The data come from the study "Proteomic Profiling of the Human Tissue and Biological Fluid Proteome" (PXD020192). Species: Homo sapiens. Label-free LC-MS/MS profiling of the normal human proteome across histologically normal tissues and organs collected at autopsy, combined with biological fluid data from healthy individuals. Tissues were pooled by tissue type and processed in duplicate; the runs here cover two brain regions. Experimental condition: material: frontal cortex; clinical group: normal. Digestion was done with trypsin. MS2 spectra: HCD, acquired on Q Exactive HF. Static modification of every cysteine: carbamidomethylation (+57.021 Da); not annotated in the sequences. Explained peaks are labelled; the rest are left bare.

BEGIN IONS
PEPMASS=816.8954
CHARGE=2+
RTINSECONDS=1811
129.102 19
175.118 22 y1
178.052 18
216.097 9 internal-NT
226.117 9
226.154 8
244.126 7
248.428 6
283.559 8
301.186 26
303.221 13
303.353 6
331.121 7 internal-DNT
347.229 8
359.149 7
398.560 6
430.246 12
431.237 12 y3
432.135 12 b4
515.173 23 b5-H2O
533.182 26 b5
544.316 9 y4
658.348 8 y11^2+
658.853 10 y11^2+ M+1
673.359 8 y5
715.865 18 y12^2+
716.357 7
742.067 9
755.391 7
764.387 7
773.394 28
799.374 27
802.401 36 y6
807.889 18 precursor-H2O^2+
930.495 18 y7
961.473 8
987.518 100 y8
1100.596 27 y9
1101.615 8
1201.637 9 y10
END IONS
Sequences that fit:
  SDDNTIGKEEIQQR (0.99)
Monoisotopic mass: 1631.7751 Da; Share of listed intensity explained: 59%; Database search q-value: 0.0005; Source protein: Spectrin alpha chain, non-erythrocytic 1 (SPTAN1, Q13813); Protein positions: 1831-1844